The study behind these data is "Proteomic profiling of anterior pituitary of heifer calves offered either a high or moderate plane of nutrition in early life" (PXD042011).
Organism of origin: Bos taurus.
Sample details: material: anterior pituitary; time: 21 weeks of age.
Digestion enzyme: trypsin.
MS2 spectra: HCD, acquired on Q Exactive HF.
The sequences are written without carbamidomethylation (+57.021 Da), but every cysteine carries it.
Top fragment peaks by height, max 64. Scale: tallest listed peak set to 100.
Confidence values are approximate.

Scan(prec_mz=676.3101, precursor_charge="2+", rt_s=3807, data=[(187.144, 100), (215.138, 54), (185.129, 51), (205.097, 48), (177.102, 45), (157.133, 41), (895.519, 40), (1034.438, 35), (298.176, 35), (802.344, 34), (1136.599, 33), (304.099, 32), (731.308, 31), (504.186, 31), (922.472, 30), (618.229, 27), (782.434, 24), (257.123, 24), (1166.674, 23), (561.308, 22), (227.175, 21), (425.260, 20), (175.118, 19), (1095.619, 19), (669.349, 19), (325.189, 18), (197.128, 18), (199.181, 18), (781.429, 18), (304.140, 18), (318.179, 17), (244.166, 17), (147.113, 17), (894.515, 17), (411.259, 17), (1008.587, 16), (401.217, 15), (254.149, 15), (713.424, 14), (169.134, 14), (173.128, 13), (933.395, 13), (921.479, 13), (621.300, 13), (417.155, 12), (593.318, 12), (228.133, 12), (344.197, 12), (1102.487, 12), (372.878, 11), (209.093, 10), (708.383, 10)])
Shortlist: {"GFITMALNSCHT": "very strong"}
Mods: only the fixed ones | Mass error: -0.3 ppm | Neutral mass: 1350.606 Da | Termini: one end was not made by the enzyme
Annotation:
m/z 177.102: a2
m/z 205.097: b2
m/z 257.123: y2
m/z 318.179: b3
m/z 401.217: b4-H2O
m/z 417.155: y3
m/z 504.186: y4
m/z 618.229: y5
m/z 621.300: b6
m/z 731.308: y6
m/z 802.344: y7
m/z 933.395: y8
m/z 1034.438: y9